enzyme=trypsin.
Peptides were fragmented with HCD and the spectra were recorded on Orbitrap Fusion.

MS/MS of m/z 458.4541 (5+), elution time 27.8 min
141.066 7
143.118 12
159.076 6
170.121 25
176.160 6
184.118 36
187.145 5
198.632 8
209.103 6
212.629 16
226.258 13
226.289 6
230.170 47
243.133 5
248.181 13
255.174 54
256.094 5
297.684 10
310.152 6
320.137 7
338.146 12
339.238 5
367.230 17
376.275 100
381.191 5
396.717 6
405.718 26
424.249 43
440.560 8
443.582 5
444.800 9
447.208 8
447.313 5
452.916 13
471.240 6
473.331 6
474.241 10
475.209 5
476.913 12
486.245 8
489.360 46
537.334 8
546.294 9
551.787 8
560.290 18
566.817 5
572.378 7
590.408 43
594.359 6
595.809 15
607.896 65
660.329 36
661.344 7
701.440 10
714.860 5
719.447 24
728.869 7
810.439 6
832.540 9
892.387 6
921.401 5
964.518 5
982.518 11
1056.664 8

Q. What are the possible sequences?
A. (tmt)-HGIGTDATHAEHIETIK(tmt)
Conf.: 99%
Alternative assignments: none in contention

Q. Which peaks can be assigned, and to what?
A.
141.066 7 int GT-H2O
143.118 12 ?
159.076 6 int GT
170.121 25 ?
176.160 6 ?
184.118 36 b1++
187.145 5 ?
198.632 8 ?
209.103 6 int HA
212.629 16 b2++
226.258 13 ?
226.289 6 ?
230.170 47 cleaved tag
243.133 5 int IE
248.181 13 ?
255.174 54 ?
256.094 5 ?
297.684 10 b4++
310.152 6 int ATH
320.137 7 int HAE-H2O
338.146 12 int HAE
339.238 5 a1+
367.230 17 b1+
376.275 100 y1+
381.191 5 int ATHA
396.717 6 b6-H2O++
405.718 26 b6++
424.249 43 b2+
440.560 8 b11+++
443.582 5 ?
444.800 9 ?
447.208 8 ?
447.313 5 ?
452.916 13 ?
471.240 6 ?
473.331 6 ?
474.241 10 ?
475.209 5 ?
476.913 12 ?
486.245 8 b12+++
489.360 46 y2+
537.334 8 b3+
546.294 9 ?
551.787 8 ?
560.290 18 b9++
566.817 5 ?
572.378 7 ?
590.408 43 y3+
594.359 6 b4+
595.809 15 b10++
607.896 65 ?
660.329 36 b11++
661.344 7 ?
701.440 10 y4-H2O+
714.860 5 ?
719.447 24 y4+
728.869 7 b12++
810.439 6 b6+
832.540 9 y5+
892.387 6 ?
921.401 5 ?
964.518 5 b8-H2O+
982.518 11 b8+
1056.664 8 ?

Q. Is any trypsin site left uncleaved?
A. None.

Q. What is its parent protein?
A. DNA topoisomerase 3-alpha (TOP3A, Q13472), residues 530 to 546.

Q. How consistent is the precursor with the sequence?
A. theoretical_mz=458.4538; error=+0.6 ppm.

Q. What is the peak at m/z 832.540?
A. The peak at m/z 832.540 belongs to y5+, i.e. the last 5 residues (IETIK), charge 1+.